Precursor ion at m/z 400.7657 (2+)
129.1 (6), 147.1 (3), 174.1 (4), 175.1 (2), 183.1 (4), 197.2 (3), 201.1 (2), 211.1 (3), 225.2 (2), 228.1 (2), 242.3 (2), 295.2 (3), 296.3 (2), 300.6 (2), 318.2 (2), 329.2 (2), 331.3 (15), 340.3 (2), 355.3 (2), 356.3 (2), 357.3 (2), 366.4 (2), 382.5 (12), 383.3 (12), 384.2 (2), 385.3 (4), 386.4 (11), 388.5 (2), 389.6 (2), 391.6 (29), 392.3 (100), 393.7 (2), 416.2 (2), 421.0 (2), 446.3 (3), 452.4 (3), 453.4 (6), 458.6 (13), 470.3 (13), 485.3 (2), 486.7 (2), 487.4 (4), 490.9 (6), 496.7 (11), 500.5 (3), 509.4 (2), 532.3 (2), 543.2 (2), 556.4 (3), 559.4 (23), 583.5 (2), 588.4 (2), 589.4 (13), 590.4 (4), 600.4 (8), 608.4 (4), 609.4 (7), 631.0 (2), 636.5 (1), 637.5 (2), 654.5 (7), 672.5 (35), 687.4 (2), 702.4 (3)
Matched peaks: 147.1 = y(1), 331.3 = y(3), 446.3 = y(4), 559.4 = y(5), 672.5 = y(6), 470.3 = b(4), 452.4 = b(4)-H2O, 453.4 = b(4)-NH3, 391.6 = parent-H2O²⁺
Leading candidate: KLIDIAK
Assignment confidence: firm, 99%
Molecular formula: C37H69N9O10
Error: +0.1 ppm
Share of listed intensity explained: 30%
Protein match: Alpha-keto-acid decarboxylase (ipdC, A0A0H3KDI8)
Taxon: Staphylococcus aureus
Observed mass: 799.517 Da
Residues whose order the peaks leave open: I5-A6

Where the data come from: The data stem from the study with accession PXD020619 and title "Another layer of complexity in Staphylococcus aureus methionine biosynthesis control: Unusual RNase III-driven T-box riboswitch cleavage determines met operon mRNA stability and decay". In terms of species, the sample is from Staphylococcus aureus subsp. aureus str. Newman. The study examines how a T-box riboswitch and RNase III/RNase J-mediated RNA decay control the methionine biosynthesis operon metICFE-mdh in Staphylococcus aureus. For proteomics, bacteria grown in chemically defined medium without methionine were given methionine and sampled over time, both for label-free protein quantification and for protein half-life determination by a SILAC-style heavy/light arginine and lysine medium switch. Digestion: trypsin. Ion dissociation was performed by CID. The fragment scans are low resolution (about ±0.5 m/z).